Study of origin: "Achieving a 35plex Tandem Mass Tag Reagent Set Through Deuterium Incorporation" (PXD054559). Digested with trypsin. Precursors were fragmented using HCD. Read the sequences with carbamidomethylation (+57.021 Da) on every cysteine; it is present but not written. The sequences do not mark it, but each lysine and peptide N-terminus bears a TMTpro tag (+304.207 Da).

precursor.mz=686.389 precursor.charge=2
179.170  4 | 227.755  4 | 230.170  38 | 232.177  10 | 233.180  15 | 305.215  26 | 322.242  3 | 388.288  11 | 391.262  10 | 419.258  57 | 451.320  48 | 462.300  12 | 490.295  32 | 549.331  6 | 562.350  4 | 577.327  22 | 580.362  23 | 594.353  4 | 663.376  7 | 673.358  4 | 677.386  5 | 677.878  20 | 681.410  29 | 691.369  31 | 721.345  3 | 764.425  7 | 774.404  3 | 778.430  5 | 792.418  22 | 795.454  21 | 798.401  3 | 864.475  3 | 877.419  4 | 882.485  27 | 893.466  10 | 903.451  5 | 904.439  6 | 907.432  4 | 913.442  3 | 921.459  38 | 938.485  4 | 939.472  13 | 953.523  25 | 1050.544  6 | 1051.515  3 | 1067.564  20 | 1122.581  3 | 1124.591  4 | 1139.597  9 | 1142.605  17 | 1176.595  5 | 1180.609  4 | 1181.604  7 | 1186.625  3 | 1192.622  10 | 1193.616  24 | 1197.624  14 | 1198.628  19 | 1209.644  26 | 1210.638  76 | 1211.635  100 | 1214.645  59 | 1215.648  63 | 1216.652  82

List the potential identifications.
NASNTEK
Assignment confidence: 0.99
Lower-ranked matches: none found

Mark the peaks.
419.258 is b1, 451.320 is y1, 921.459 is b6, 490.295 is b2, 691.369 is b4, 681.410 is y3, 882.485 is y5, 305.215 is tag ion, 953.523 is y6, 580.362 is y2, 577.327 is b3, 792.418 is b5, 795.454 is y4, 677.878 is prec-NH3^2, 462.300 is a2, 893.466 is a6, 391.262 is a1, 663.376 is a4, 764.425 is a5, 904.439 is b6-NH3, 549.331 is a3, 778.430 is y4-NH3, 677.386 is prec-H2O^2, 903.451 is b6-H2O, 673.358 is b4-H2O, 562.350 is y2-H2O, 774.404 is b5-H2O, 864.475 is y5-H2O

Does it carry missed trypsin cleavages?
There are none.

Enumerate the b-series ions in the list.
b1, b2, b3, b4, b5 and b6.

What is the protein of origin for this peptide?
Nucleosome assembly protein 1-like 4 (NAP1L4, Q99733), residues 20 to 26.

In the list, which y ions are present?
y1, y2, y3, y4, y5 and y6.